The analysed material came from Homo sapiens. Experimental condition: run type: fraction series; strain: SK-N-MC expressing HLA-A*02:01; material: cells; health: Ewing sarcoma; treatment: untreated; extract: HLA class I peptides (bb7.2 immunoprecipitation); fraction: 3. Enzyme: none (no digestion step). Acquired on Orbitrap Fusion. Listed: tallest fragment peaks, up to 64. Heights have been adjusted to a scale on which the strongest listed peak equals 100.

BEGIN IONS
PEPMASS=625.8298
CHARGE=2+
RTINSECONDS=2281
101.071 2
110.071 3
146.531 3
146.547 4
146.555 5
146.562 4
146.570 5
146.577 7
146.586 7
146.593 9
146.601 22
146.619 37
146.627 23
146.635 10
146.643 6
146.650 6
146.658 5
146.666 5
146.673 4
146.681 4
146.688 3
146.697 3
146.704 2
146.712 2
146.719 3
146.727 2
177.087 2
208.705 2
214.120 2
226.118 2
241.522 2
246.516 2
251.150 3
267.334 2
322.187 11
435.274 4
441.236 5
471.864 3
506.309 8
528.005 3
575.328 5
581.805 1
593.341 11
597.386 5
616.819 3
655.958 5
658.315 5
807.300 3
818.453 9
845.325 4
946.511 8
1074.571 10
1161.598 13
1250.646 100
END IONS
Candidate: ALHLASPQQQSA (0.99)
Modifications: none | Formula: C53H87N17O18 | Monoisotopic mass: 1249.6415 Da | Matched intensity: 46% | Backbone bonds with an ion: 8 of 11 | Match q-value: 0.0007 | Protein match: Ataxin-2 (ATXN2, Q99700) | Protein positions: 1181-1192 | Protein's organism: Homo sapiens | Stretches of unproven order: A1-H3, P7-Q8
Peak labels: 101.071 -> imm(Q), 110.071 -> imm(H), 177.087 -> y2, 322.187 -> b3, 435.274 -> b4, 506.309 -> b5, 575.328 -> b6-H2O, 593.341 -> b6, 616.819 -> precursor-H2O^2, 658.315 -> y6, 818.453 -> b8, 946.511 -> b9, 1074.571 -> b10, 1161.598 -> b11, 1250.646 -> precursor